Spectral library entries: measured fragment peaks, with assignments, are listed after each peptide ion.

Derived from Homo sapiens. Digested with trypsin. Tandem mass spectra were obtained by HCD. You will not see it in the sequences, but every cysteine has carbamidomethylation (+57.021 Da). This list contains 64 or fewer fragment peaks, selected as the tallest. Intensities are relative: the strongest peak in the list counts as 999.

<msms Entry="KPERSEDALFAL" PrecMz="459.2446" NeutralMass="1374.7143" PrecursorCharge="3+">
<mz>101.071 102.055 103.054 110.071 120.081 129.102 130.086 132.102 136.075 147.113 157.133 166.061 185.055 187.144 195.040 203.139 204.133 212.067 213.050 216.098 219.113 226.155 230.077 235.119 237.123 244.093 265.118 283.144 335.174 363.697 395.728 421.703 442.557 457.221 474.908 491.254 492.740 499.766 504.759 505.253 513.763 530.756 564.786 566.273 573.299 587.298 589.339 594.802 622.814 663.331 691.382 711.856 714.307 785.338 790.449 842.396 898.422 913.435 984.467 998.523 1026.519 1045.490 1060.501 1097.558</mz>
<rel>48 30 36 193 999 306 100 592 174 111 58 42 54 31 31 188 56 32 33 31 48 31 37 92 277 32 34 78 70 40 96 76 127 287 96 61 38 264 30 36 621 118 66 50 130 315 85 64 73 67 65 42 40 43 67 43 74 169 36 56 268 34 53 42</rel>
<ann>"" "imm E" "" "" "imm F" "" "" "y1" "" "" "" "" "" "" "" "y2" "" "" "" "" "int(FA)" "b2" "" "" "" "" "" "" "" "" "" "b7^2" "" "b8^2" "" "" "" "" "b9-H2O^2" "b9-NH3^2" "b9^2" "" "" "" "" "b10^2" "" "" "b11^2" "" "" "" "int(PERSED)" "" "" "b7" "" "b8" "" "a9" "b9" "" "" ""</ann>
</msms>
Estimated probability: 99%

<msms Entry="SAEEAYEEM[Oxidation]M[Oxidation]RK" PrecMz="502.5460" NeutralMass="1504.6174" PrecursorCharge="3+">
<mz>102.055 110.071 129.102 130.086 131.081 136.075 147.112 159.076 159.112 173.092 183.076 195.076 201.086 207.112 213.086 231.097 235.107 241.081 259.092 284.123 288.119 293.112 299.061 312.117 330.129 363.666 396.188 428.188 477.720 481.247 481.596 509.718 513.239 533.284 536.755 545.236 563.320 568.754 577.760 584.655 584.991 597.281 598.327 600.755 601.271 609.754 610.264 624.271 633.275 642.281 657.344 659.355 662.330 665.271 674.280 677.796 709.799 726.326 791.369 855.370 954.436 1018.434 1025.458 1089.453</mz>
<rel>159 72 285 88 999 347 120 455 66 107 36 44 124 71 44 79 50 98 126 34 53 47 72 52 74 31 42 40 157 79 39 177 184 43 52 256 44 101 159 44 59 47 33 62 81 150 110 39 192 226 41 34 99 88 210 50 52 72 152 94 55 57 42 41</rel>
<ann>"imm E" "" "y1-H2O" "y1-NH3" "a2" "imm Y" "y1" "b2" "" "int(AE-CO)" "int(AE-H2O)" "" "int(AE)" "int(AY-CO)" "" "int(EE-CO)" "int(AY)" "int(EE-H2O)" "int(EE)" "" "b3" "int(YE)" "" "int(AEE-H2O)" "int(AEE)" "y5^2" "y6-CH4SO^2" "y6^2" "y7-CH4SO^2" "" "" "y7^2" "y8-CH4SO^2" "y4-CH4SO" "" "y8^2" "" "" "y9-CH4SO^2" "" "" "y4" "" "y9-H2O^2" "" "y9^2" "" "" "" "y10-CH4SO^2" "" "" "y5-CH4SO" "y10-H2O^2" "y10^2" "y11-CH4SO^2" "y11^2" "y5" "y6-CH4SO" "y6" "y7-CH4SO" "y7" "" ""</ann>
</msms>
Estimated probability: 99%

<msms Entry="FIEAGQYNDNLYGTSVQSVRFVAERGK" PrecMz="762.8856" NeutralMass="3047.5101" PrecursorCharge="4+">
<mz>101.071 119.049 120.081 136.076 186.087 221.092 230.077 233.165 249.160 257.124 261.159 278.113 344.120 360.235 368.156 386.167 390.202 461.242 490.159 507.183 518.260 535.289 560.318 574.830 589.317 595.321 620.267 633.294 638.859 646.321 688.394 731.909 746.895 782.433 801.939 802.435 805.339 809.382 810.943 828.427 883.470 883.967 892.476 897.467 923.418 924.438 949.017 987.419 988.393 997.535 1005.425 1006.040 1006.559 1038.449 1055.041 1063.554 1112.062 1120.574 1135.469 1152.495 1193.591 1202.104 1248.559 1265.578</mz>
<rel>20 24 205 412 58 21 44 430 20 46 204 25 24 21 40 25 94 47 19 29 20 27 19 39 29 19 23 23 88 67 74 166 94 152 88 99 19 35 999 76 73 100 812 35 19 20 100 26 20 21 34 67 55 38 19 50 24 65 40 91 18 41 27 55</rel>
<ann>"imm Q" "" "imm F" "imm Y" "int(GQ)" "int(YG)" "int(ND)" "a2" "" "int(AGQ)" "b2" "int(YN)" "int(NDN)" "y3" "" "int(EAGQ)" "b3" "b4" "" "int(YNDN)" "b5" "" "y5" "y10^2" "" "y16^3" "" "" "y11^2" "b6" "y12^2" "y13^2" "" "y14^2" "y15-H2O^2" "y15-NH3^2" "" "b7" "y15^2" "" "y16-H2O^2" "y16-NH3^2" "y16^2" "" "b8" "" "y17^2" "" "" "" "" "y18^2" "" "b9" "y19-NH3^2" "y19^2" "y20-NH3^2" "y20^2" "b10-NH3" "b10" "y21-NH3^2" "y21^2" "b11-NH3" "b11"</ann>
</msms>
Estimated probability: 99%

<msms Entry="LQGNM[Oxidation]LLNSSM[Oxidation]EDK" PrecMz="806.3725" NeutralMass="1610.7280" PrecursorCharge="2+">
<mz>101.071 110.072 127.087 129.102 130.086 131.118 147.113 178.053 186.086 208.096 210.024 225.123 242.150 262.139 299.171 319.107 332.102 373.171 391.181 391.700 430.137 512.271 515.227 538.216 543.218 547.793 576.301 588.219 601.279 625.251 640.325 645.337 656.302 708.823 709.318 712.281 718.393 740.818 756.849 762.328 765.860 773.873 774.377 774.865 782.393 788.846 797.363 826.321 831.485 875.399 939.407 959.525 966.414 988.484 1023.529 1052.492 1135.521 1199.516 1201.543 1242.576 1306.595 1313.537 1370.596 1371.564</mz>
<rel>112 138 181 411 136 740 227 163 137 136 137 407 905 198 178 180 290 162 151 166 243 160 140 242 274 119 135 122 134 191 127 275 147 112 126 483 172 200 218 270 262 299 451 194 172 267 164 999 128 228 804 118 119 224 141 410 150 187 130 233 747 116 584 261</rel>
<ann>"imm Q" "" "" "y1-H2O" "y1-NH3" "" "y1" "" "int(QG)" "" "" "b2-NH3" "b2" "y2" "b3" "int(GNM[Oxidation])" "" "y3-H2O" "y3" "" "" "" "" "y4" "b5-NH3" "" "" "" "" "y5" "" "" "b6-NH3" "" "" "y6" "" "y13-H2O^2" "" "y7-CH4SO" "" "" "" "" "" "" "prec-H2O^2" "y7" "" "" "y8" "" "" "" "" "y9" "y10-CH4SO" "y10" "" "" "y12-CH4SO" "" "y12" ""</ann>
</msms>
Estimated probability: 99%

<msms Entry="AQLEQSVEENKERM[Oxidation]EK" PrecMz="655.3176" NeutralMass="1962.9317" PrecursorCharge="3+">
<mz>101.071 102.055 110.071 129.102 130.086 136.061 147.112 155.081 166.050 172.108 183.076 197.128 200.103 210.025 215.139 243.134 258.144 276.155 313.186 334.142 371.193 378.140 379.142 396.151 508.186 525.193 526.187 579.291 604.297 604.781 625.635 627.243 633.802 637.223 643.639 646.272 665.833 688.818 697.832 708.332 721.353 729.860 744.341 752.858 753.351 761.860 785.373 785.878 794.380 808.371 809.867 817.377 826.381 841.914 842.418 850.925 873.911 874.415 882.924 906.429 938.438 950.465 1079.507 1208.566</mz>
<rel>56 42 98 94 65 48 89 38 130 47 437 43 999 51 33 61 39 46 139 62 51 70 80 92 83 51 143 47 33 65 114 60 38 101 108 180 75 34 241 37 68 87 35 62 181 170 49 78 170 33 60 126 410 47 81 419 49 142 837 42 82 33 51 74</rel>
<ann>"imm Q" "imm E" "" "y1-H2O" "y1-NH3" "" "y1" "" "" "a2" "b2-NH3" "" "b2" "" "int(LE-CO)" "int(LE)" "y2-H2O" "y2" "b3" "" "int(QLE)" "" "" "" "" "" "" "y4" "" "y9^2" "" "" "" "" "" "" "y11-CH4SO^2" "" "y11^2" "y5" "" "y12-CH4SO^2" "" "y12-H2O^2" "y12-NH3^2" "y12^2" "" "" "y13-CH4SO^2" "" "" "y13-H2O^2" "y13^2" "" "" "y14-CH4SO^2" "y14-H2O^2" "y14-NH3^2" "y14^2" "" "y15-NH3^2" "y7" "y8" "y9"</ann>
</msms>
Estimated probability: 99%